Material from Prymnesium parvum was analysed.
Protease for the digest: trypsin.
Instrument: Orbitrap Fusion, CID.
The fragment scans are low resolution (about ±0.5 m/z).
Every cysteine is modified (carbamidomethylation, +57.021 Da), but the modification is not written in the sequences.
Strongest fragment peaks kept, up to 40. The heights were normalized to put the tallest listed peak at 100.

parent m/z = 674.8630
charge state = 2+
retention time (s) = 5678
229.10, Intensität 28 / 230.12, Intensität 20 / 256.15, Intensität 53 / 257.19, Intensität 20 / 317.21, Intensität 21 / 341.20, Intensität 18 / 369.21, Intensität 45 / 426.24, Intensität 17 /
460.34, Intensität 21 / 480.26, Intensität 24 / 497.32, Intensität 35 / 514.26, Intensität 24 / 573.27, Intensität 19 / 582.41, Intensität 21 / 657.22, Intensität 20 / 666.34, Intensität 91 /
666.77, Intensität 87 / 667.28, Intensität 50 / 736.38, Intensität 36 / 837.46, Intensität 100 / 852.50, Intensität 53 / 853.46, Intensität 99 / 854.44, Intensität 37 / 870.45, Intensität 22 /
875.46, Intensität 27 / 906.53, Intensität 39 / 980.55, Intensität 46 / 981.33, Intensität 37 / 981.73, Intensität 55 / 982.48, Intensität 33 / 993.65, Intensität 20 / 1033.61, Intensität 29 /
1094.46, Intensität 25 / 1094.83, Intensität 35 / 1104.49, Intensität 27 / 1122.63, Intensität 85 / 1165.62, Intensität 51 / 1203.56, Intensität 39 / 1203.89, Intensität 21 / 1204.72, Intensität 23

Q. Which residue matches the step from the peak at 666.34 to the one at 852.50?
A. Subtraction gives 186.16, which matches the residue mass of tryptophan (W) (186.08).

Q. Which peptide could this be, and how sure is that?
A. AIALQWDAYAVK, confident, 99%

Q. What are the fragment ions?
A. 317.21 (y3) | 666.34 (y6) | 852.50 (y7) | 980.55 (y8) | 256.15 (b3) | 369.21 (b4) | 497.32 (b5) | 229.10 (y2-NH3) | 341.20 (a4) | 480.26 (y4 or b5-NH3)

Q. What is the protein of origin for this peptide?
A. Uncharacterized protein (AB1Y20_015497, A0AB34JXC7), residues 253 to 264.

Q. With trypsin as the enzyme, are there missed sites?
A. Count: 0.